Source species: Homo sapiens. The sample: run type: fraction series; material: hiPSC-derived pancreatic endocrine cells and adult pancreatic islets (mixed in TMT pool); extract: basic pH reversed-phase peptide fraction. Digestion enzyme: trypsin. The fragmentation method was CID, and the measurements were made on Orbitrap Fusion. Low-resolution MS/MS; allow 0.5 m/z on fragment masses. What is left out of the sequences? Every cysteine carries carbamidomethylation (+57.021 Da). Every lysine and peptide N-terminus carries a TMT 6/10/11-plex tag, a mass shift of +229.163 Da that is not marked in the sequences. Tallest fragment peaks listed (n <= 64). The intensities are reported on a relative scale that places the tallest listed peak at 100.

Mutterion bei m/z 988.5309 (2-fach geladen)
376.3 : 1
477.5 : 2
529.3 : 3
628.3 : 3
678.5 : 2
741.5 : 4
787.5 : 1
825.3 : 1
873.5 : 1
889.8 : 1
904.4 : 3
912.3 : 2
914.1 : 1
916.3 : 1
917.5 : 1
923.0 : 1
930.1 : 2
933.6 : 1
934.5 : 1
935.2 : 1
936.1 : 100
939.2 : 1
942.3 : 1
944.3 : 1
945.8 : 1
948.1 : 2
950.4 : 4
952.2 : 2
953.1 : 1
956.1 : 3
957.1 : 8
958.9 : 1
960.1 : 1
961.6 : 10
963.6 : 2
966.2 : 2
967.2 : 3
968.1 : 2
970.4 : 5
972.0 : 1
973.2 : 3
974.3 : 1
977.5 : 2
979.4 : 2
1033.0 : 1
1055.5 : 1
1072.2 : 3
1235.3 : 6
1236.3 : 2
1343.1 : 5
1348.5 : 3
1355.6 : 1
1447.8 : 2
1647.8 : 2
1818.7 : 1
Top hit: VAEVIYCSFGGTSK (0.90)
Calculated mass: 1975.0490 Da
Precursor error: -0.9 ppm
Backbone bonds with an ion: 4 of 13
Protein: Ubiquitin carboxyl-terminal hydrolase 32 (USP32, Q8NFA0)
Protein's organism: Homo sapiens
Measured neutral mass: 1975.047 Da
Labelled peaks:
- y10, 1348.5
- y11 +V, 1447.8
- b3 +VAE, 529.3
- b4 +V, 628.3
- b5 +I, 741.5
- b6 +Y, 904.4